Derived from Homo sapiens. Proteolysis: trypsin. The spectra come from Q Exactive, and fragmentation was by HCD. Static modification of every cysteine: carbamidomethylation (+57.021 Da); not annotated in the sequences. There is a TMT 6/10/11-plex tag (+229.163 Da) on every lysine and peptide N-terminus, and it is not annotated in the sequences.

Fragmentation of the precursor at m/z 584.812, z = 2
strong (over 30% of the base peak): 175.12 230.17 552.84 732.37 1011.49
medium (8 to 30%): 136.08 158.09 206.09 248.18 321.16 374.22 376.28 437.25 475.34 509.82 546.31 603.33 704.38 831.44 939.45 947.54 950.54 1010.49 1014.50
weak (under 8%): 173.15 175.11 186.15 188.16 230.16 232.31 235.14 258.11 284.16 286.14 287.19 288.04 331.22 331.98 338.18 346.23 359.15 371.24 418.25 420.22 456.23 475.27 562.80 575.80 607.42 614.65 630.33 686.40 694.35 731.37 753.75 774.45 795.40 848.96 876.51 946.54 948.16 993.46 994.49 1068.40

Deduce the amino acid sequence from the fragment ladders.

The precursor appears at m/z 584.812 with charge 2+; its neutral mass is 1167.609 Da.

y ions in order from the C-terminus, measured from water plus a proton (19.018):
y1 175.12: +156.10 = R
y2 338.18: +163.06 = Y
y3 437.25: +99.07 = V
y? 694.35: +257.10 = a gap consistent with A + W, or C(+57.02) + P, or E + Q
y? 795.40: +101.05 = T
Between the last y ion and the whole peptide (MH+): 373.22 = a gap consistent with G + S, after taking off the terminal +229.16

b-ion series, N-terminus onward, starting at 1.007 (a proton):
b1 287.19: +286.18 = G with the terminal +229.16
b2 374.22: +87.03 = S
b3 475.27: +101.05 = T
b4 546.31: +71.04 = A
b5 603.33: +57.02 = G
b6 732.37: +129.04 = E
b7 831.44: +99.07 = V
b8 994.49: +163.05 = Y
From the end of the b ladder to the whole peptide (MH+, less water): 156.12 = R

The peptide comes out as GSTAGEVYR, calculated mass 1167.609 Da.

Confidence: secure
Identified fragments: 136.08 Y immonium; 158.09 y1-17; 175.12 y1; 230.17 intact tag; 258.11 int AGE; 286.14 int GEV; 287.19 b1; 321.16 y2-17; 338.18 y2; 346.23 a2; 359.15 int TAGE; 374.22 b2; 420.22 y3-17; 437.25 y3; 475.27 b3; 546.31 b4; 575.80 prec-18^2+; 603.33 b5; 694.35 y6; 704.38 a6; 732.37 b6; 795.40 y7; 831.44 b7; 994.49 b8